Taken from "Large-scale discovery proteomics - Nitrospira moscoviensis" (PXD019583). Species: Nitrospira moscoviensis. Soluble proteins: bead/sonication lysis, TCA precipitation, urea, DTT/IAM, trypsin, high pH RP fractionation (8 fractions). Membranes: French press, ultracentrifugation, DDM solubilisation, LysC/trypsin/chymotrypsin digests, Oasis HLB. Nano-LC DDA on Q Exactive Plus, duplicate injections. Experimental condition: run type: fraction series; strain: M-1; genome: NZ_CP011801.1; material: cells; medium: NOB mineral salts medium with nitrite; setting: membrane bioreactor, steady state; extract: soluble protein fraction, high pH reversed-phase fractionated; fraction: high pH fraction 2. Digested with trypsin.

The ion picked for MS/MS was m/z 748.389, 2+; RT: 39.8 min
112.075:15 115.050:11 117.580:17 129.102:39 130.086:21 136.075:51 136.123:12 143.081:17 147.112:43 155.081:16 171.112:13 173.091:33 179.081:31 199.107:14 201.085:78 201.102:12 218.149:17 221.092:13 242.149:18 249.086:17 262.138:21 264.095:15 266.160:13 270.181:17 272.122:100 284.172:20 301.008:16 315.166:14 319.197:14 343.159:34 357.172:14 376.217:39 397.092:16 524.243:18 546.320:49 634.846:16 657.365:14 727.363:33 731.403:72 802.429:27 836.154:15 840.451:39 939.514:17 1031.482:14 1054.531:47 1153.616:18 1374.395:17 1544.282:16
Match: AEAAVDVLSVQEHK
Assignment confidence: high
PTMs: none | Formula: C64H106N18O23 | Explained intensity: 45% | Bonds covered: 8 of 13 | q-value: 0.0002
Ion assignments: b3 = 272.122; b2 = 201.085; y1 = 147.112; y7 = 840.451; y1-H2O = 129.102; b4 = 343.159; y6 = 727.363; a2 = 173.091; y1-NH3 = 130.086; y2 = 284.172; int AAV = 242.149; y10 = 1153.616; y4-NH3 = 524.243; y8 = 939.514; int VQE = 357.172; a4 = 315.166; y2-H2O = 266.160